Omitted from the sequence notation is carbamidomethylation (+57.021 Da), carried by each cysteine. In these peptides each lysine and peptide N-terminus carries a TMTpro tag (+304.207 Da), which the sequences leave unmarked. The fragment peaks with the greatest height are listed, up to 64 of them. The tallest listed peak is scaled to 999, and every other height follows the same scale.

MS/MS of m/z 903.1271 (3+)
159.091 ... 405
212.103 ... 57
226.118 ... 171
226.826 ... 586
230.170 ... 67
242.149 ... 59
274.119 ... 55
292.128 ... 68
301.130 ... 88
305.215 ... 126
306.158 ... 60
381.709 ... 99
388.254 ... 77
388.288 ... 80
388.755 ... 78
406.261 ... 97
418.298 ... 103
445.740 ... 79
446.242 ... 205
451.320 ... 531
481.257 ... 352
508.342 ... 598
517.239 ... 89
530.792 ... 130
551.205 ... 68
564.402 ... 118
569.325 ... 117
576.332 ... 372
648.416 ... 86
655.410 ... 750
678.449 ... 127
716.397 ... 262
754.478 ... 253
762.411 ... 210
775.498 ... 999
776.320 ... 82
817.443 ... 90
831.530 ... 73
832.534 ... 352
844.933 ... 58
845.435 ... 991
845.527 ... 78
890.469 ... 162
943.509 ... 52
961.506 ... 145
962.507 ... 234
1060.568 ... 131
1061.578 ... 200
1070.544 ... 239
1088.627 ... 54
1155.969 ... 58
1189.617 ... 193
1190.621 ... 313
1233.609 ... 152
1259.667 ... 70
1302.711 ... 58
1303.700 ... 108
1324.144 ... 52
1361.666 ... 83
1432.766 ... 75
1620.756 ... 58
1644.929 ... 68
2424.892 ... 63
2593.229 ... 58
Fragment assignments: 159.091 = immonium W; 305.215 = intact tag; 406.261 = b1; 451.320 = y1; 508.342 = y2; 517.239 = internal-PQYQ; 569.325 = b2; 655.410 = y3; 716.397 = b3; 754.478 = y4; 817.443 = a4; 845.435 = b4; 1070.544 = b6; 1233.609 = b7; 1259.667 = y8; 1361.666 = b8; 1620.756 = b11
Proposed sequence: TYFEPQYQSGDWFVFGK
Chance of being right: 0.99
Calculated mass: 2706.3615 Da; Cleavages seen: 13 of 16; Protein: Putative tRNA (cytidine(34)-2'-O)-methyltransferase (cspR, Q6MR30); Location: 92-108; Taxon: Bdellovibrio bacteriovorus; Measured neutral mass: 2706.359 Da; Order not fixed by the main ion series: P5-Q6, G10-D11, W12-F13
Likely co-fragmented peptide: DGVWQAVEIQSWNIPNIK (3+), giving 564.402 = y2; 576.332 = b3; 678.449 = y3; 762.411 = b4; 775.498 = y4; 890.469 = b5; 961.506 = b6; 1060.568 = b7; 1189.617 = b8

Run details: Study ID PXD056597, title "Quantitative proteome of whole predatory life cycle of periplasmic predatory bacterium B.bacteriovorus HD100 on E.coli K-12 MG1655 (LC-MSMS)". The sample originates from Bdellovibrio bacteriovorus HD100. Sample conditions: strain: HD100 and K-12 MG1655; material: cell pellet; genotype: wild type; medium: Ca/HEPES buffer. The protease here was trypsin. The mass spectrometer used for acquisition was Orbitrap Fusion Lumos.